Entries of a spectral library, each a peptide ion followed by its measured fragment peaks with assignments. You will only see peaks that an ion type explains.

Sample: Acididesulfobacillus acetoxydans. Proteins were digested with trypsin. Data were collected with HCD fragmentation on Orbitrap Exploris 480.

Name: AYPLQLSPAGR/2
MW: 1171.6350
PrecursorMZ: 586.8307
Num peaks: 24
101.071 10 immonium Q
129.066 4 internal AG
136.076 26 immonium Y
175.120 13 y1
183.150 50 internal PL-CO
207.114 36 a2
211.145 27 internal PL
235.108 10 b2
242.151 6 internal LQ
332.161 8 b3
339.205 34 internal PLQ
355.703 10 y7-H2O++
400.232 27 y4
452.286 8 internal PLQL
461.265 11 y9-NH3++
469.777 90 y9++
487.265 61 y5
539.322 4 internal PLQLS
551.314 5 y10++
600.350 69 y6
711.385 11 y7-NH3
728.409 100 y7
841.495 36 y8
938.548 60 y9
Posterior probability: 0.99

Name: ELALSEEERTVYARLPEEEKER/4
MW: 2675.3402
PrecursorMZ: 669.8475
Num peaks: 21
102.056 8 a1
136.077 7 immonium Y
175.121 11 y1
201.125 8 internal LS
215.140 29 a2
225.127 6 b2-H2O
243.136 11 b2
304.165 10 y2
314.172 5 b3
432.258 5 y3
592.658 5 y14+++
665.604 4 prec-NH3++++
678.689 6 y16+++
710.367 6 y11++
710.870 7 b12++
721.698 18 y17+++
750.708 94 y18+++
788.405 45 y19+++
810.432 5 y13++
812.090 60 y20+++
812.417 100 y20+++ M+1
Posterior probability: 0.99

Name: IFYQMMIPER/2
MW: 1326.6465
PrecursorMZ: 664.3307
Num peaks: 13
101.072 20 immonium Q
102.056 33 immonium E
104.054 15 immonium M
120.081 94 immonium F
136.076 100 immonium Y
175.120 24 y1
233.166 36 a2
261.161 28 b2
401.218 28 y3
514.302 13 y4
645.341 26 y5
776.384 54 y6
904.442 27 y7
Posterior probability: 0.90

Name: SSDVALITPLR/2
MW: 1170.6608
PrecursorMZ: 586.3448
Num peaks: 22
147.077 6 a2
157.062 6 b2-H2O
157.134 42 internal AL-CO
175.072 8 b2
175.120 21 y1
185.130 20 internal AL
272.089 29 b3-H2O
290.100 52 b3
368.230 8 y3-NH3
385.257 15 y3
389.168 14 b4
432.212 6 a5
442.196 8 b5-H2O
460.207 15 b5
486.307 58 y4
573.299 6 b6
599.391 67 y5
712.478 72 y6
766.490 6 y7-NH3
783.513 100 y7
882.585 14 y8
997.613 13 y9
Posterior probability: 0.99